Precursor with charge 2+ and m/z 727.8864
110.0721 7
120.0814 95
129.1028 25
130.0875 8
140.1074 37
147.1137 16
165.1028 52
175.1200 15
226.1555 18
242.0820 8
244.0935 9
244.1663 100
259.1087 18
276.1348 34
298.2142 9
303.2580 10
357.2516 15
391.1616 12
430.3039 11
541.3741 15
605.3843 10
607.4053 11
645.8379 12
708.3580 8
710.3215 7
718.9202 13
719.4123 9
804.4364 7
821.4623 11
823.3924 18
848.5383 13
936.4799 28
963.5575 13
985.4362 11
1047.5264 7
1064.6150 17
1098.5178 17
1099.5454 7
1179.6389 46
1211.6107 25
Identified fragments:
- y2, 244.1663
- imm F, 120.0814
- y10, 1179.6389
- b2, 276.1348
- y1-18, 129.1028
- b10, 1211.6107
- y2-18, 226.1555
- b2-17, 259.1087
- b9, 1098.5178
- y9, 1064.6150
- y1, 147.1137
- y3, 357.2516
- y7, 848.5383
- y8, 963.5575
- b11-18(2+), 645.8379
- b3, 391.1616
- b8, 985.4362
- internal QD, 244.0935
- y1-17, 130.0875
- imm H, 110.0721
Best match: FQDTDGK[Propionyl]HLLPK [probable]
Modified residues: propionylation on K7
Error: +1.2 ppm
Intensity explained: 64%
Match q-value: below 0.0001
Measured neutral mass: 1453.758 Da
Order not shown by the fragments: F1-Q2, G6-H8

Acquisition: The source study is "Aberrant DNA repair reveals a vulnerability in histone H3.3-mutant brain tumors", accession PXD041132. Sample from Homo sapiens. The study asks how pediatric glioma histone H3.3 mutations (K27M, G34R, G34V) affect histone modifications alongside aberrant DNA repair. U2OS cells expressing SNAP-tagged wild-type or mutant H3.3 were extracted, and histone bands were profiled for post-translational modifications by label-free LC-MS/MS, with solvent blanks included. Sample details: strain: U2OS; material: cells (histone gel bands from total extract). Protease used: trypsin. The mass spectrometer used was Q Exactive HF, with HCD as the fragmentation method.